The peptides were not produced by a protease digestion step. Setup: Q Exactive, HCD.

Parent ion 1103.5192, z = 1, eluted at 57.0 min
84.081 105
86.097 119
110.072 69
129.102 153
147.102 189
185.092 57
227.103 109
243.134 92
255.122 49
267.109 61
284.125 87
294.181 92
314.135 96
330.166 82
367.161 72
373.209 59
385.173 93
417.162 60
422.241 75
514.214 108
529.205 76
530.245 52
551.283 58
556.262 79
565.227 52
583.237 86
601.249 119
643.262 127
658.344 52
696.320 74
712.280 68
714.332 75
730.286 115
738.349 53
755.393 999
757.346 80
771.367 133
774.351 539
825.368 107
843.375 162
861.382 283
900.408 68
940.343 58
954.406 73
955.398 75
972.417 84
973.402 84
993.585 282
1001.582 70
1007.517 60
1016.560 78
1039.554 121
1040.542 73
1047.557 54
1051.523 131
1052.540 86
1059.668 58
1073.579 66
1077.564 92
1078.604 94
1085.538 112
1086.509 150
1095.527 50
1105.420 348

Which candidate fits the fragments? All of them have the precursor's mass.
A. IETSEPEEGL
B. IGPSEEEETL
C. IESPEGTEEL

C fits best.

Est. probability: 0.90
Identified fragments:
| m/z | ion |
|---|---|
| 774.351 | y7 |
| 861.382 | y8 |
| 243.134 | b2 |
| 330.166 | b3 |
| 556.262 | b5 |
| 714.332 | b7 |
| 843.375 | b8 |
| 972.417 | b9 |
| 530.245 | y5-H2O |
| 696.320 | b7-H2O |
| 825.368 | b8-H2O |
| 954.406 | b9-H2O |
| 284.125 | PEG internal |
| 314.135 | ESP internal |
| 385.173 | PEGT internal |
| 417.162 | EGTE internal |
| 514.214 | PEGTE internal |
| 643.262 | PEGTEE internal |
| 86.097 | imm(L/I) |